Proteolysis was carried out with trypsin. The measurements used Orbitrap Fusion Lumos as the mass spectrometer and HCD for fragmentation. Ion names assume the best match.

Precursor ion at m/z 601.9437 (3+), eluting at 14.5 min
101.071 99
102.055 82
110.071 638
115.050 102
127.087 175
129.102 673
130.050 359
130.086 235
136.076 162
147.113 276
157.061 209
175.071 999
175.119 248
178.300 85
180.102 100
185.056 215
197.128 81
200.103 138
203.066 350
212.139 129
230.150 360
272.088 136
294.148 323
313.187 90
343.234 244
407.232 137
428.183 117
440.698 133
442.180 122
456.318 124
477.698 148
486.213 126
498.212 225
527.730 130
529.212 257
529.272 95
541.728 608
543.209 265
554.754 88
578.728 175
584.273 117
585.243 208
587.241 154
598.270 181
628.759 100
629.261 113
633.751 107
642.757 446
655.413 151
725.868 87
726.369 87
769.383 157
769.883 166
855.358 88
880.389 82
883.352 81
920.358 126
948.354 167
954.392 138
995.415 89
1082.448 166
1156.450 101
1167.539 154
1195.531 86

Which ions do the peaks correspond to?
immonium Q at 101.071, immonium E at 102.055, immonium H at 110.071, y1-H2O at 129.102, y1-NH3 at 130.086, y1 at 147.113, a2 at 175.071, b2-H2O at 185.056, b2 at 203.066, y2-CH4SO at 230.150, b3-H2O at 272.088, y2 at 294.148, int(AQI) at 313.187, y3-CH4SO at 343.234, y3 at 407.232, y4-CH4SO at 456.318, b9²⁺ at 543.209, b10²⁺ at 578.728, b11-H2O²⁺ at 633.751, b11²⁺ at 642.757, y6-CH4SO at 655.413, a8 at 920.358, b8 at 948.354, b10 at 1156.450

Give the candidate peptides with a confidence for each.
1. DSSDEEREHAQILM[Oxidation]K [99%]

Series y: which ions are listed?
y1, y2 and y3.

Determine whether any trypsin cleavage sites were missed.
The enzyme failed to cut after R7, giving a count of 1.

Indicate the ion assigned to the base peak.
Identity of m/z 175.071: a2 - the first 2 residues (DS), charge 1+, minus CO.